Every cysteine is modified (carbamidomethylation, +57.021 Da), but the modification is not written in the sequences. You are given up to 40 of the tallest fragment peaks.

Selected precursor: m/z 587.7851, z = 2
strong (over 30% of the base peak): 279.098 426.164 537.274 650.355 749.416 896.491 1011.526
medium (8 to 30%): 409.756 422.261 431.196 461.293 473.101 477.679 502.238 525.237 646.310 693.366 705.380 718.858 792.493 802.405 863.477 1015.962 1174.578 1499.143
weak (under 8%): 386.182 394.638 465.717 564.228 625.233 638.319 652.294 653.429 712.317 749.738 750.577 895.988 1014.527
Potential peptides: {"YDFVIAQYR": "very likely, 90%"}
Molecular formula: C56H79N13O15
Explained intensity: 65%
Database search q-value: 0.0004
Precursor neutral mass: 1173.556 Da
Annotation: 279.098 b2 | 426.164 b3 | 525.237 b4 | 537.274 y4 | 638.319 b5 | 650.355 y5 | 749.416 y6 | 896.491 y7 | 1011.526 y8 | 1174.578 prec

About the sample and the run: The protein sample was treated with trypsin for digestion. The peptides were measured on timsTOF Pro.